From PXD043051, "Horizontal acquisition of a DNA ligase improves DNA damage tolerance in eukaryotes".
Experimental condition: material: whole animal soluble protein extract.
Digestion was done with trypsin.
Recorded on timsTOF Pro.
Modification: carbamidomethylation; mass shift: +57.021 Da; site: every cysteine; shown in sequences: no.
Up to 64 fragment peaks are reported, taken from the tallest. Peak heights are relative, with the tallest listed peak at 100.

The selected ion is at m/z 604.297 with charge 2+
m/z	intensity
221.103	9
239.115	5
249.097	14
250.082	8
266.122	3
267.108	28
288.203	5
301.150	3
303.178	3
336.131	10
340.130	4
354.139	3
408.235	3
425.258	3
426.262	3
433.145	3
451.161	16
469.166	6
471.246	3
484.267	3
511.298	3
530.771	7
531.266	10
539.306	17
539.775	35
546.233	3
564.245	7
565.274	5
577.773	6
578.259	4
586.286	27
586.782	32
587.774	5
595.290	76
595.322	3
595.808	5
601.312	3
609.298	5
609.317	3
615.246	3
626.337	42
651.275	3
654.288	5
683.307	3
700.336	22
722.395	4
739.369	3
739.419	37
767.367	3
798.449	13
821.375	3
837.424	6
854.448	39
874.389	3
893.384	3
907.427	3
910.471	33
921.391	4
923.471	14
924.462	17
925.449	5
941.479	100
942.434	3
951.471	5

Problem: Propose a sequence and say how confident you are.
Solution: EHSDLSNHLR [firm]

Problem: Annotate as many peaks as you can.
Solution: 239.115 a2 | 249.097 b2-H2O | 267.108 b2 | 288.203 y2 | 336.131 b3-H2O | 354.139 b3 | 408.235 y3-NH3 | 425.258 y3 | 451.161 b4-H2O | 469.166 b4 | 471.246 y8(2+) | 530.771 y9-H2O(2+) | 531.266 y9-NH3(2+) | 539.306 y4 | 539.775 y9(2+) | 564.245 b5-H2O | 595.290 precursor-H2O(2+) | 609.317 y5-NH3 | 626.337 y5 | 651.275 b6-H2O | 722.395 y6-NH3 | 739.419 y6 | 837.424 y7-NH3 | 854.448 y7 | 923.471 y8-H2O | 924.462 y8-NH3 | 941.479 y8

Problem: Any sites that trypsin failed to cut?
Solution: No missed cleavages.

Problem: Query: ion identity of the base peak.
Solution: At m/z 941.479 the ion is y8, which denotes the last 8 residues (SDLSNHLR), charge 1+.

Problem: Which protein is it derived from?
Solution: Uncharacterized protein (XAT740_LOCUS17889, A0A814NL93, Adineta ricciae), residues 330 to 339 (shared; other genes: 1).

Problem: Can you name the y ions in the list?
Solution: y2, y3, y4, y5, y6, y7, y8 and y9.